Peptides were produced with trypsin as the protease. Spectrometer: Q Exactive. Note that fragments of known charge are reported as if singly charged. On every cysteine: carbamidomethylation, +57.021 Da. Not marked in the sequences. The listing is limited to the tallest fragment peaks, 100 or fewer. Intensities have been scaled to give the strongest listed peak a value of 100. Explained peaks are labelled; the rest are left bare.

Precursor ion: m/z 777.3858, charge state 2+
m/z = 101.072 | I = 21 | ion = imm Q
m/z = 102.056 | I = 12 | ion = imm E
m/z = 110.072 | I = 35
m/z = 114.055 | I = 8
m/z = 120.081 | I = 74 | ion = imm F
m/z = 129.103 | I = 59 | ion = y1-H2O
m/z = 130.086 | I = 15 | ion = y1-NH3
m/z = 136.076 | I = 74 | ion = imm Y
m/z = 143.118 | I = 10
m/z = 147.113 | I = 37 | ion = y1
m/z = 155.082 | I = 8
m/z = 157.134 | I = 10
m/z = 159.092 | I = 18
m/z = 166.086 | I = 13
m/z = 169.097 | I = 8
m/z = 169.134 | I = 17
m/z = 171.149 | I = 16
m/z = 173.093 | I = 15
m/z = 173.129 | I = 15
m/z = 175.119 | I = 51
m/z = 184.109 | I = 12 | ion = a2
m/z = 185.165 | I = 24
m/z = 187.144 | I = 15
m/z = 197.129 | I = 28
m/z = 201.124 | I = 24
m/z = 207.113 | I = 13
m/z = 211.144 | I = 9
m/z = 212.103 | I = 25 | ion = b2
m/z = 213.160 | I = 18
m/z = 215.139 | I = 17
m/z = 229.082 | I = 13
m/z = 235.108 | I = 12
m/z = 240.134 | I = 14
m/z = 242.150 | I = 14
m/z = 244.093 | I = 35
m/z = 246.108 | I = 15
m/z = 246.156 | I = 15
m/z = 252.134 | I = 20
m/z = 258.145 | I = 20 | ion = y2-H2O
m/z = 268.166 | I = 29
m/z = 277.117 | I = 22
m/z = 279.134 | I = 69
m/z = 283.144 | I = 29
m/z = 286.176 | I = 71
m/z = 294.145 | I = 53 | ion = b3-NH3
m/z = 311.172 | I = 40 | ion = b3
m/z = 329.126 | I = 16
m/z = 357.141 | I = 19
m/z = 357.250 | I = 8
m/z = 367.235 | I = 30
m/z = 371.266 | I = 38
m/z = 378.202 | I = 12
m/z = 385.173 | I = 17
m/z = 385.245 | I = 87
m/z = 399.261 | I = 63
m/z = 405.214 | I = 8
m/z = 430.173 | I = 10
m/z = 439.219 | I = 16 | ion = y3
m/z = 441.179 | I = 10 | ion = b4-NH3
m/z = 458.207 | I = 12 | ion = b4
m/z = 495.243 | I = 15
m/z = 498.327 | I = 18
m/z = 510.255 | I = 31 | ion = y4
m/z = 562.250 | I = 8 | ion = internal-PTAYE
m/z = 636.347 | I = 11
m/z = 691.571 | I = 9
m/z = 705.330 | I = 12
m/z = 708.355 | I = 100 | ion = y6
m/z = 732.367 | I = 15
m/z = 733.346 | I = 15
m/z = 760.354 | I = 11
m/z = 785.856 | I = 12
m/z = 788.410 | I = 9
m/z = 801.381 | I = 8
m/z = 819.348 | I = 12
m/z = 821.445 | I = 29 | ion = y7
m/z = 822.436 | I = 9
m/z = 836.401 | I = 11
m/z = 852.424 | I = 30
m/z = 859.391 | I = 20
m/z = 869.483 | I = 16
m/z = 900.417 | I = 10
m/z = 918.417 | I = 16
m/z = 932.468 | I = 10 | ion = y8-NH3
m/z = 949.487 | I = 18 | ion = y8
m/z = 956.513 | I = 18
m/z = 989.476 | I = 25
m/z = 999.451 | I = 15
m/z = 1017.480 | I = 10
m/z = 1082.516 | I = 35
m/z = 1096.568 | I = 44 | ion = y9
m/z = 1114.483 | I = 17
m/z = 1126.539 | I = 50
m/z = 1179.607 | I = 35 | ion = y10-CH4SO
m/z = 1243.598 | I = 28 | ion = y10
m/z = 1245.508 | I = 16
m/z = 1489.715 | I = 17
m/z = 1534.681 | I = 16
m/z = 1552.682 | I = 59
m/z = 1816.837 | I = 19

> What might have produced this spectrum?
NPVM(+15.99)FQLPTAYEK - high, 99%